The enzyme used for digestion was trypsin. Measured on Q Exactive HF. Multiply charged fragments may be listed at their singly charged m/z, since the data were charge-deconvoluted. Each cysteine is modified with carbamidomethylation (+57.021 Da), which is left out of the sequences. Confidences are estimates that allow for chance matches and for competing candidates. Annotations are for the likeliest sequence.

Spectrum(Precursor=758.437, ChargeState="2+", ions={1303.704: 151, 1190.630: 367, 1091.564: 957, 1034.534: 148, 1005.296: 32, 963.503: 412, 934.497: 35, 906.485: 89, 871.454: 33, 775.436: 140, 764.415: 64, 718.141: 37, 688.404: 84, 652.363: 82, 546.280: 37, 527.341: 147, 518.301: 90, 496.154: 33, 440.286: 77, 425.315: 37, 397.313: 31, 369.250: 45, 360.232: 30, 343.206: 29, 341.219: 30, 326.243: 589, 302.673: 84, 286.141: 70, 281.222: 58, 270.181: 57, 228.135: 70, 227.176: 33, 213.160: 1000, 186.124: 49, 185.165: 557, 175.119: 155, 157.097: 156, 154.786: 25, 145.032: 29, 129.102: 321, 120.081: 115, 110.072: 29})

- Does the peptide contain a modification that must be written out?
  None.

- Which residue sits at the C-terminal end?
  Arginine [R].

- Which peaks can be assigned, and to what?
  {"175.119": "y1", "360.232": "y3", "518.301": "y5", "688.404": "y7", "775.436": "y8", "906.485": "y9", "963.503": "y10", "1034.534": "y11", "1091.564": "y12", "546.280": "y12^2", "1190.630": "y13", "1303.704": "y14", "652.363": "y14^2", "213.160": "b2", "326.243": "b3", "425.315": "b4", "343.206": "y3-NH3", "185.165": "a2", "129.102": "internal-VG-CO", "157.097": "internal-VG", "186.124": "internal-GK", "227.176": "internal-II", "228.135": "internal-VGA", "270.181": "internal-IVG", "341.219": "internal-IVGA"}

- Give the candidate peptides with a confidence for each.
  VIIVGAGMSGISAGKR
Match confidence: 0.99